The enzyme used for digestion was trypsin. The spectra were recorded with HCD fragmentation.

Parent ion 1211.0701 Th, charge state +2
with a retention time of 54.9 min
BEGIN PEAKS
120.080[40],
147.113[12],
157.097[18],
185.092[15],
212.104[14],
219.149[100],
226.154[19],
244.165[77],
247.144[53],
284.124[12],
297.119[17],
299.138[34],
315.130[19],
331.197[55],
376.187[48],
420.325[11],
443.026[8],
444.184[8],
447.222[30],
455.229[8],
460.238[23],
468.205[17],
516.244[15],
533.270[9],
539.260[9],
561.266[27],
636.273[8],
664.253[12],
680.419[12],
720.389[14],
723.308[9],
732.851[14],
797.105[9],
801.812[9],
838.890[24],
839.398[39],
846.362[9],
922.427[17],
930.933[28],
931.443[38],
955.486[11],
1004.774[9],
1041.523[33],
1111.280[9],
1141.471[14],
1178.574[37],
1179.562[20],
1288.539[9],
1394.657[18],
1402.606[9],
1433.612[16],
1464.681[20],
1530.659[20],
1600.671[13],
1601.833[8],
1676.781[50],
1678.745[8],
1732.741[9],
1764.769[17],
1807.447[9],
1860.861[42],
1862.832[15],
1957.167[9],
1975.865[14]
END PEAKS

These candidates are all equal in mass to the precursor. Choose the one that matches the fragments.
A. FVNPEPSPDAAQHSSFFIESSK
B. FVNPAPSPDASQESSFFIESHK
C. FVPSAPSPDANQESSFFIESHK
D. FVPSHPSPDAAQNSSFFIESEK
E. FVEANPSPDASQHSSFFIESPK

Candidate E. Totals of matched b and y ions: 2 for A, 2 for B, 2 for C, 2 for D and 16 for E.

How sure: 0.99
Annotated peaks:
  219.149 a2
  244.165 y2
  331.197 y3
  247.144 b2
  1676.781 y15
  376.187 b3
  1860.861 y17
  120.080 imm. F
  839.398 y15++ M+1
  1178.574 y10
  1041.523 y9
  447.222 b4
  930.933 y17++
  561.266 b5
  838.890 y15++
  460.238 y4
  315.130 EAN internal
  226.154 y2-H2O
  157.097 PS-CO internal
  468.205 PSPDA internal
  297.119 EAN-H2O internal
  922.427 y17-NH3++
  185.092 PS internal
  720.389 y6
  732.851 y13++
  212.104 NP internal
  284.124 PDA internal
  147.113 y1
  533.270 a5
  636.273 PDASQH internal